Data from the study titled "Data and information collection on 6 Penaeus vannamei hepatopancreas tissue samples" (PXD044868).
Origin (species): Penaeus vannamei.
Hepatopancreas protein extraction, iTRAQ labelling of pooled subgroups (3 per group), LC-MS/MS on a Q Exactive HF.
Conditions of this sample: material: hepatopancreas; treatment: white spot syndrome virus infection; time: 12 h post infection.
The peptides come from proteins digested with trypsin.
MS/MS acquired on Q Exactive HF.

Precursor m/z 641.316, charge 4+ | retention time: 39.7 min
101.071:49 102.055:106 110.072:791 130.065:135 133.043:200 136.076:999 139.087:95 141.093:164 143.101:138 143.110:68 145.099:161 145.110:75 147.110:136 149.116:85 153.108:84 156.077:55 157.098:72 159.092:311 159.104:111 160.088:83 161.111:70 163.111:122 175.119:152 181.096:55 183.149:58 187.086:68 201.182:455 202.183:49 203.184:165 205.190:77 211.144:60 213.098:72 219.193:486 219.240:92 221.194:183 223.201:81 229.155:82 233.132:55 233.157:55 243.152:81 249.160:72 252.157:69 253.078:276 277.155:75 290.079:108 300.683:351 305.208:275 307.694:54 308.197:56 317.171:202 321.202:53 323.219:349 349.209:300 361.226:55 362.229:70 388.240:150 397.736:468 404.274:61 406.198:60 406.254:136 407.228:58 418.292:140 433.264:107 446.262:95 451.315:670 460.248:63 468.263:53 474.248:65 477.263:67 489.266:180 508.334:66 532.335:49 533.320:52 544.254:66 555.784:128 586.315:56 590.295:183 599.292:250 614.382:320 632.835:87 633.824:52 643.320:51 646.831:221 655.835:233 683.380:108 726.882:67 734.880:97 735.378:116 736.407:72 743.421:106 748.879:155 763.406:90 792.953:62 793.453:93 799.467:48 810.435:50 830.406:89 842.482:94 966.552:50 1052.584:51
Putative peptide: FDK[iTRAQ8plex]DHYSIWYC[Carbamidomethyl]EYK[iTRAQ8plex]
Confidence: very strong
Mods: an iTRAQ 8-plex tag on K3, carbamidomethylation on C11 and an iTRAQ 8-plex tag on K14
Theoretical neutral mass: 2561.2511 Da
From protein: Elongation factor 1-gamma (C7M84_022687, A0A3R7NDA8)
Protein positions: 301-314
Organism: Penaeus vannamei
Neutral mass: 2561.235 Da
Order taken from the database: F1-D4
Peak identities:
451.315 → y1
614.382 → y2
307.694 → y2^2
743.421 → y3
810.435 → b4
474.248 → b5^2
555.784 → b6^2
599.292 → b7^2
655.835 → b8^2
748.879 → b9^2
830.406 → b10^2
590.295 → b7-H2O^2
646.831 → b8-H2O^2
102.055 → E immonium
110.072 → H immonium
133.043 → C(cam) immonium
136.076 → Y immonium
159.092 → W immonium